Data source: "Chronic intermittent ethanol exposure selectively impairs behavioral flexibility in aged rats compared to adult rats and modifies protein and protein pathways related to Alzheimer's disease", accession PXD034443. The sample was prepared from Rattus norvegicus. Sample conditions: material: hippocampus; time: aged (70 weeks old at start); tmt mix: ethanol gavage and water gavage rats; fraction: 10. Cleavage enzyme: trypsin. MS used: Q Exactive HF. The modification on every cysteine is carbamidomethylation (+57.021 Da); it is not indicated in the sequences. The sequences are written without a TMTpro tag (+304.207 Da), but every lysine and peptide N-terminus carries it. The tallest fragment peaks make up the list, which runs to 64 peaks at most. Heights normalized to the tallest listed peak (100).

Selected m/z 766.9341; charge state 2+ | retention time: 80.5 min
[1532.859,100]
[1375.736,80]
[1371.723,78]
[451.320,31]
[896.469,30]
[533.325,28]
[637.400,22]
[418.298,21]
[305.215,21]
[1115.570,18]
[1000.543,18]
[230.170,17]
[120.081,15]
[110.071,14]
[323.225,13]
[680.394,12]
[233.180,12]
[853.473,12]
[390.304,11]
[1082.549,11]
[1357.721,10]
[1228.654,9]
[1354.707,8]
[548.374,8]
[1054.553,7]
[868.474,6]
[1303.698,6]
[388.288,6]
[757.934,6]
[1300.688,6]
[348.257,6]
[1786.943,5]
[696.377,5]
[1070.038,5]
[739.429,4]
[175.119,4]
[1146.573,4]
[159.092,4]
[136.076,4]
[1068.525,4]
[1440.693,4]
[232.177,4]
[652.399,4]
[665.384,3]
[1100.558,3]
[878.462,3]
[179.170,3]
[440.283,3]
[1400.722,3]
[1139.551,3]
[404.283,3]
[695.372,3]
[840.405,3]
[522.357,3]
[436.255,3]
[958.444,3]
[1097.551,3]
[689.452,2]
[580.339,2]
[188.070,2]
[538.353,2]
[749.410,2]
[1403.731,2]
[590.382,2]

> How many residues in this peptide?
Number of residues: 7.

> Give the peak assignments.
451.320: y1 +K
637.400: y2 +W
853.473: y4 +SE
1000.543: y5 +F
1115.570: y6 +D
418.298: b1 +I
533.325: b2 +D
680.394: b3 +F
896.469: b5 +SE
1082.549: b6 +W
1097.551: y6-H2O
749.410: b4-H2O
878.462: b5-H2O
390.304: a1
652.399: a3
868.474: a5
1054.553: a6
757.934: prec-H2O++
1532.859: prec
120.081: imm. F
159.092: imm. W
305.215: intact tag

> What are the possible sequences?
1. IDFSEWK (99%)

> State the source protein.
E3 ubiquitin-protein ligase MGRN1 (Mgrn1, Q5XIQ4), residues 179 to 185.

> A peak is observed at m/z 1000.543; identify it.
What appears at m/z 1000.543 is y5, namely the last 5 residues (FSEWK), charge 1+.